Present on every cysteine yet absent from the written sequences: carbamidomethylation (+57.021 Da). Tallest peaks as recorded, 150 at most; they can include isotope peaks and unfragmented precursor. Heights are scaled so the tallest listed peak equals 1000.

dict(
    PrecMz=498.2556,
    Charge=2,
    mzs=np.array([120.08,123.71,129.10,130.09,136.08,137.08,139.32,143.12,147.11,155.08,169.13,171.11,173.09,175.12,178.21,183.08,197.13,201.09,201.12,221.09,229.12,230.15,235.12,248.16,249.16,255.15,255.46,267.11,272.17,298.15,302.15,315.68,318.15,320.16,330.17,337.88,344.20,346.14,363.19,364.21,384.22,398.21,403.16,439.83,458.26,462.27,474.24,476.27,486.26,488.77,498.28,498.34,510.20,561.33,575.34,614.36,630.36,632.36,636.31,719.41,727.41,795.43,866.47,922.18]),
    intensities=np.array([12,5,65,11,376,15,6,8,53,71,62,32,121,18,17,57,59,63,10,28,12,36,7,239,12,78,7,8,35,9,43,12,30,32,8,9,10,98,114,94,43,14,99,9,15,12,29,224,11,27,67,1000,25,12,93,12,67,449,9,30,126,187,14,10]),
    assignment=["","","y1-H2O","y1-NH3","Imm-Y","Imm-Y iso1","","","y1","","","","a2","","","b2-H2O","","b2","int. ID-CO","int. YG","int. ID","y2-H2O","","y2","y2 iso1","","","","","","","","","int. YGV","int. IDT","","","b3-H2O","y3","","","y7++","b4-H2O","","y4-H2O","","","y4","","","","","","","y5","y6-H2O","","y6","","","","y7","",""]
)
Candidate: EAYGVIDTK
Confidence: 99%
Chemical formula: C44H70N10O16
Mass error: -0.5 ppm
Species: Trichoplusia ni
Measured neutral mass: 994.497 Da
Order not fixed by the main ion series: E1-A2

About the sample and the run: The study covers Spodoptera frugiperda and Trichoplusia ni. The peptides result from digestion with trypsin. These are deconvoluted peaks, so an ion of higher charge, the precursor included, can appear at its 1+ m/z.